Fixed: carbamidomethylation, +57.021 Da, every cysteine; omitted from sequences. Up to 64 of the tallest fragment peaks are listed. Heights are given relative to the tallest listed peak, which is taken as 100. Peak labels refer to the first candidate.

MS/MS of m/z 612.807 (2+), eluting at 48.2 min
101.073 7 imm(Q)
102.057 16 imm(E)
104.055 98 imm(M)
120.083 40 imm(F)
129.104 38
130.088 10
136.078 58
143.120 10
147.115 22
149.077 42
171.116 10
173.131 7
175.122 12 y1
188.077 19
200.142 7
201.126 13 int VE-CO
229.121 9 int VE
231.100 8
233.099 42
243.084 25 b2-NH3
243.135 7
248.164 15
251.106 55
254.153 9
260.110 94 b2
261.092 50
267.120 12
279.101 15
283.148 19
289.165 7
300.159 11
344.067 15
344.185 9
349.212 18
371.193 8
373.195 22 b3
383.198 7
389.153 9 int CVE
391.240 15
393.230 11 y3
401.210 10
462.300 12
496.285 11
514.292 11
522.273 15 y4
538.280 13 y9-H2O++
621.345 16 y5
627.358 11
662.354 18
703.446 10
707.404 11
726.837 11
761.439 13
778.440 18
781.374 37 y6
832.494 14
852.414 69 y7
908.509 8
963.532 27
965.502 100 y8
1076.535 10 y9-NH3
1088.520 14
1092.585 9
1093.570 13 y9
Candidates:
#1 MQLACVEFAR | very strong
Modifications: only the fixed ones
Elemental formula: C52H85N15O15S2
Monoisotopic mass: 1223.5791 Da
Matched intensity: 46%
Neutral mass: 1223.599 Da
Cleavage: one end was not made by the enzyme

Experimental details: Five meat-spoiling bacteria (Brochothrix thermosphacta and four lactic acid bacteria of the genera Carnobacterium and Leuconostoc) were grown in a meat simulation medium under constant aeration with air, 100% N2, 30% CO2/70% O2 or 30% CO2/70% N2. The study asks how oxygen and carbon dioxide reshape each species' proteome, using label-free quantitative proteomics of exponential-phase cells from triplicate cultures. Sample conditions: material: bacterial cells; medium: meat simulation medium; time: exponential growth phase. Protease used: trypsin. The instrument in this experiment was Q Exactive HF-X; ions were fragmented by HCD.